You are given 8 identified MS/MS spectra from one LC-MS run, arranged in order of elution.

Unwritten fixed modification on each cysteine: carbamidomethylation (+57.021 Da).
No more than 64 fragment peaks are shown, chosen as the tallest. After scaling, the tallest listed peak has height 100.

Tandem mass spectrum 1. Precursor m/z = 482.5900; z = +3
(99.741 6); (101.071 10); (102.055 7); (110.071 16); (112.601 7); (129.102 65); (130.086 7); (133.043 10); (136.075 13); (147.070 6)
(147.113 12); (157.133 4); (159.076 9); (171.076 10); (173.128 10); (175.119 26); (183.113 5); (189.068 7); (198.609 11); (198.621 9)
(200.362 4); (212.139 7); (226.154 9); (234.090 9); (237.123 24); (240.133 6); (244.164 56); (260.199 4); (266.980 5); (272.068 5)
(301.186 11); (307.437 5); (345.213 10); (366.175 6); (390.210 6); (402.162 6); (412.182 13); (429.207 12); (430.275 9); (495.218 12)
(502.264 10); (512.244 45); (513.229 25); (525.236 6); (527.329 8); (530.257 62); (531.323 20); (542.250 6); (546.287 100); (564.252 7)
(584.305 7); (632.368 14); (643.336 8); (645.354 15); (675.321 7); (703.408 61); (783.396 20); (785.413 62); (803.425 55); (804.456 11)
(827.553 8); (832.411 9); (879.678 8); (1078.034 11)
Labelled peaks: 546.287 -> y5, 129.102 -> y1-H2O, 785.413 -> y8-H2O, 530.257 -> b5, 244.164 -> y2, 803.425 -> y8, 512.244 -> b5-H2O, 513.229 -> b5-NH3, 783.396 -> b8-H2O, 645.354 -> y6, 412.182 -> b4-NH3, 429.207 -> b4, 147.113 -> y1, 502.264 -> a5, 345.213 -> y3, 159.076 -> int GT, 226.154 -> y2-H2O, 643.336 -> b6, 102.055 -> imm. E, 130.086 -> y1-NH3, 402.162 -> int GENT
ID: KGENTLGTVSNTPK [99%]
Formula: C60H104N18O23
Bond coverage: 8 of 13
Protein match: Islet cell autoantigen, putative (A0A3Q0KL51)
Protein's organism: Schistosoma mansoni

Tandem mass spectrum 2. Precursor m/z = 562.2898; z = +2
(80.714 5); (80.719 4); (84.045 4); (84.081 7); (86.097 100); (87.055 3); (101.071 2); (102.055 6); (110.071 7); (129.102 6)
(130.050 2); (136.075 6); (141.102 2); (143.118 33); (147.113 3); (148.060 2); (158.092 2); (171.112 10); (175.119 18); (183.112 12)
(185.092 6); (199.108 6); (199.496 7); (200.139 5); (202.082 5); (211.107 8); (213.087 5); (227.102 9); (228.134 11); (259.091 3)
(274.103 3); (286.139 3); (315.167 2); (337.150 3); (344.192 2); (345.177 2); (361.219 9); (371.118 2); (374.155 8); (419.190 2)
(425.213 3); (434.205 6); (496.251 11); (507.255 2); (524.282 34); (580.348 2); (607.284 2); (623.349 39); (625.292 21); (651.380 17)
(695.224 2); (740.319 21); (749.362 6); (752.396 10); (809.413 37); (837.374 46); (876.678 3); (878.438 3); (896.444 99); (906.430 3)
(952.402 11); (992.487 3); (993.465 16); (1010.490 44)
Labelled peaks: 86.097 -> imm. L/I, 896.444 -> y8, 1010.490 -> y9, 623.349 -> y5, 809.413 -> y7, 524.282 -> y4, 175.119 -> y1, 993.465 -> y9-NH3, 228.134 -> b2, 752.396 -> y6, 361.219 -> y3, 211.107 -> b2-NH3, 136.075 -> imm. Y, 102.055 -> imm. E, 200.139 -> a2, 202.082 -> int NS, 84.045 -> imm. E-H2O, 878.438 -> y8-H2O, 992.487 -> y9-H2O, 274.103 -> int SGE, 87.055 -> imm. N, 315.167 -> b3, 158.092 -> y1-NH3, 507.255 -> y4-NH3, 344.192 -> y3-NH3
ID: INSGEVYSVR [99%]
Formula: C48H78N14O17
Bond coverage: 8 of 9
Protein match: Golgi resident protein GCP60 (G4M014)
Protein's organism: Schistosoma mansoni
Probable co-eluting peptide: GIDPDEAYSR (2+), giving 171.112 -> b2, 286.139 -> b3, 425.213 -> y3, 496.251 -> y4, 625.292 -> y5, 740.319 -> y6, 837.374 -> y7, 952.402 -> y8

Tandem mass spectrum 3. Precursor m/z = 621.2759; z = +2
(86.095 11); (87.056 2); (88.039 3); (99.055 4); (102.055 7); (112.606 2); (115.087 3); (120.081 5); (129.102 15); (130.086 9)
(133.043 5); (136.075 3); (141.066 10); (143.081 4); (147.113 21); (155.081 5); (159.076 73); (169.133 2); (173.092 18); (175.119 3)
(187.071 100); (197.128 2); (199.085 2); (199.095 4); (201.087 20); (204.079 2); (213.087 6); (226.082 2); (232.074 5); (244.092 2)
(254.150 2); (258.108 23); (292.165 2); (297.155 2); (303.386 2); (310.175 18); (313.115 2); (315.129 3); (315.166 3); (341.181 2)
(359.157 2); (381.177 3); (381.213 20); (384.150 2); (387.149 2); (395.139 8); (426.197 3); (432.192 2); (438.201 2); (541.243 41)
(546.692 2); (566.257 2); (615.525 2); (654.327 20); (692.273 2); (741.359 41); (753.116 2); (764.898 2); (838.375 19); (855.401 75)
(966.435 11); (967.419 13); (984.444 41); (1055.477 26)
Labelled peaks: 187.071 -> b2, 855.401 -> y7, 159.076 -> a2, 741.359 -> y6, 984.444 -> y8, 541.243 -> y4, 1055.477 -> y9, 258.108 -> b3, 147.113 -> y1, 654.327 -> y5, 201.087 -> int AE, 381.213 -> y3, 838.375 -> y7-NH3, 173.092 -> int AE-CO, 310.175 -> y2, 129.102 -> y1-H2O, 967.419 -> y8-NH3, 966.435 -> y8-H2O, 86.095 -> imm. L/I, 130.086 -> y1-NH3, 395.139 -> int CAY, 102.055 -> imm. E, 232.074 -> int CA, 133.043 -> imm. C(cam), 143.081 -> int AA, 88.039 -> a1, 315.166 -> int NSL, 136.075 -> imm. Y, 115.087 -> int AA-CO, 315.129 -> int AEN, 204.079 -> int CA-CO, 432.192 -> int SLCA, 244.092 -> int EN, 292.165 -> y2-H2O, 387.149 -> b4, 226.082 -> int EN-H2O, 297.155 -> int NSL-H2O, 87.056 -> imm. N, 359.157 -> a4
ID: DAAENSLCAYK [99%]
Formula: C51H80N14O20S
Bond coverage: 9 of 10
Protein match: 14-3-3 epsilon 2 (Q95W36)
Protein's organism: Schistosoma mansoni

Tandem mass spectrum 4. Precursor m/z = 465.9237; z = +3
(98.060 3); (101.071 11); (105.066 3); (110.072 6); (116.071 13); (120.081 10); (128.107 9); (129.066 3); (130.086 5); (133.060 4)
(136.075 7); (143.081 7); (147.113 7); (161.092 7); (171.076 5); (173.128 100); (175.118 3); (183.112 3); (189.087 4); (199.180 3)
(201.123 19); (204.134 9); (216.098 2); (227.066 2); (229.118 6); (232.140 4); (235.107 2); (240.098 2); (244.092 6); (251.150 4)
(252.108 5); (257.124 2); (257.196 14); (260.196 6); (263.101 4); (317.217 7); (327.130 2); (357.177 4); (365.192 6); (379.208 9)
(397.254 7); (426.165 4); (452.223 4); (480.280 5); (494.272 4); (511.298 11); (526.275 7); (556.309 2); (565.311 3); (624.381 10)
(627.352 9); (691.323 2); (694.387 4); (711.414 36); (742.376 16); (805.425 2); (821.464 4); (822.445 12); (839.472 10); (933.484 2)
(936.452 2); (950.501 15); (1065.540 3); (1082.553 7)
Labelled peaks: 173.128 -> a2, 711.414 -> y6, 201.123 -> b2, 950.501 -> y8-NH3, 822.445 -> y7-NH3, 101.071 -> imm. Q, 511.298 -> y4, 624.381 -> y5, 839.472 -> y7, 147.113 -> y1, 1082.553 -> y9, 397.254 -> y3, 244.092 -> int DQ, 365.192 -> int INH, 260.196 -> y2, 110.072 -> imm. H, 229.118 -> int LD, 130.086 -> y1-NH3, 252.108 -> int NH, 821.464 -> y7-H2O, 494.272 -> y4-NH3, 452.223 -> int SINH, 357.177 -> int LDQ, 694.387 -> y6-NH3, 251.150 -> int HL, 183.112 -> b2-H2O, 257.124 -> int QQ, 216.098 -> int QS
ID: SILDQQSINHLK [99%]
Formula: C60H102N18O20
Bond coverage: 9 of 11
Protein match: Putative titin (G4V6G9)
Protein's organism: Schistosoma mansoni
Probable co-eluting peptide: STDFYLGK (2+), giving 189.087 -> b2, 204.134 -> y2, 317.217 -> y3, 480.280 -> y4, 627.352 -> y5, 742.376 -> y6

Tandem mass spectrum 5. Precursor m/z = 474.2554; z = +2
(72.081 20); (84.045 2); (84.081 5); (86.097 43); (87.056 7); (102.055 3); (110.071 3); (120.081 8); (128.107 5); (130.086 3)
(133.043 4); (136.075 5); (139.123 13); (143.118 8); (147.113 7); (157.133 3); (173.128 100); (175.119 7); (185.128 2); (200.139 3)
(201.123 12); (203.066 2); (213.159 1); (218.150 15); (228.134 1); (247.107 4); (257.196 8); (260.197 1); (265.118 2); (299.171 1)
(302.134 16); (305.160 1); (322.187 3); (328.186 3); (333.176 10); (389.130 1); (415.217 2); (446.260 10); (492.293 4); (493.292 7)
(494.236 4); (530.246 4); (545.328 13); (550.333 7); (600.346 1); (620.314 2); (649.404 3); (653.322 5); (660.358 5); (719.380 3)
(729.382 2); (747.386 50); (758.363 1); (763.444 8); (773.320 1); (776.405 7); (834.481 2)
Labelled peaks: 173.128 -> a2, 747.386 -> y7, 86.097 -> imm. L/I, 72.081 -> imm. V, 302.134 -> int SDV, 218.150 -> y2, 545.328 -> y5, 201.123 -> b2, 333.176 -> y3, 446.260 -> y4, 147.113 -> y1, 660.358 -> y6, 84.081 -> imm. K-NH3, 130.086 -> y1-NH3, 328.186 -> int DVL, 200.139 -> y2-H2O, 203.066 -> int SD, 415.217 -> int ISDV, 729.382 -> y7-H2O, 213.159 -> int VL
ID: SISDVLDAK [99%]
Formula: C40H70N10O16
Bond coverage: 7 of 8
Protein match: Putative prefoldin subunit (A0A3Q0KHP7)
Protein's organism: Schistosoma mansoni
Probable co-eluting peptide: LANVLYVR (2+), giving 175.119 -> y1, 185.128 -> b2, 299.171 -> b3, 550.333 -> y4, 649.404 -> y5, 763.444 -> y6, 834.481 -> y7

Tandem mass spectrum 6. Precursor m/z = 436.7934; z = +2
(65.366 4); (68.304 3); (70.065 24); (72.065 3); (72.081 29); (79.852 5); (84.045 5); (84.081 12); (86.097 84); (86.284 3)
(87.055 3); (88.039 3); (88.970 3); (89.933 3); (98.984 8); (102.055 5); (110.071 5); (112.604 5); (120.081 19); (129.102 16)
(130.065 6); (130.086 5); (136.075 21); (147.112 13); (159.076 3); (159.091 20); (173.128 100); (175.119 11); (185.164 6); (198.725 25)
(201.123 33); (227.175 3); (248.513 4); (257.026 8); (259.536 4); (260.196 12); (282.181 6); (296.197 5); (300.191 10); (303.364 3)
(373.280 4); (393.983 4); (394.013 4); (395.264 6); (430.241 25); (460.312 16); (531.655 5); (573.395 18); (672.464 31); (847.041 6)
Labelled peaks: 173.128 -> a2, 86.097 -> imm. L/I, 201.123 -> b2, 672.464 -> y6, 72.081 -> imm. V, 573.395 -> y5, 129.102 -> y1-H2O, 460.312 -> y4, 147.112 -> y1, 84.081 -> imm. K-NH3, 260.196 -> y2, 300.191 -> b3, 395.264 -> b4-H2O, 282.181 -> b3-H2O, 130.086 -> y1-NH3, 373.280 -> y3, 227.175 -> int IL
ID: SIVLSILK [99%]
Formula: C41H77N9O11
Bond coverage: 6 of 7
Protein match: HATPase_c domain-containing protein (A0A5K4FAB9)
Protein's organism: Schistosoma mansoni

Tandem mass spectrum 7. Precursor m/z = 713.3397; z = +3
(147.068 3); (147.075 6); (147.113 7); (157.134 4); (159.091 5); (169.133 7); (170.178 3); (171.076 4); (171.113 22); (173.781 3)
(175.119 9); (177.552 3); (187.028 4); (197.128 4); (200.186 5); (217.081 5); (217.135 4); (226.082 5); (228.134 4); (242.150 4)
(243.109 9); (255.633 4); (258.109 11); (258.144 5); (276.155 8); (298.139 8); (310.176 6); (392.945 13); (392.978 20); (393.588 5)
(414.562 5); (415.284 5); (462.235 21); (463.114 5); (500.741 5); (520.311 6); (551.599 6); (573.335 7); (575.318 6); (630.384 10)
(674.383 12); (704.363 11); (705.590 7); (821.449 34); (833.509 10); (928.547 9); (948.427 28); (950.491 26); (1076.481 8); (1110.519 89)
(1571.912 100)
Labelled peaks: 948.427 -> y7, 171.113 -> b2, 462.235 -> y3, 704.363 -> b7, 1076.481 -> y8, 276.155 -> y2, 147.113 -> y1, 575.318 -> y4, 258.144 -> y2-H2O, 159.091 -> imm. W
ID: AVIGEAYMLNQDEELWEK [90%]
Formula: C95H144N22O32S
Bond coverage: 8 of 17

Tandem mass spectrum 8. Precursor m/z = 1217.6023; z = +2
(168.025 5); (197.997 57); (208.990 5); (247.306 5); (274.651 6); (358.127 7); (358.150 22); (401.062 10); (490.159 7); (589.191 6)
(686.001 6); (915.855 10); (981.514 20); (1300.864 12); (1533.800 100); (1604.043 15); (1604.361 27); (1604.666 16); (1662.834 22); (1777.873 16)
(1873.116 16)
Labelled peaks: 1533.800 -> y13, 358.150 -> b3, 1662.834 -> y14, 981.514 -> y8, 1777.873 -> y15
ID: WGNISVDEPLDVQPYTFNLAR [90%]
Formula: C111H164N28O34
Bond coverage: 5 of 20
Protein match: Vesicle-fusing ATPase (G4VMW9)
Protein's organism: Schistosoma mansoni

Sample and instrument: Sample from Schistosoma mansoni. Recorded for this sample: material: esophageal fragment of adult worm; time: adult, 45 days after mouse infection. Peptides were generated by digestion with trypsin. Spectra were acquired on Q Exactive HF.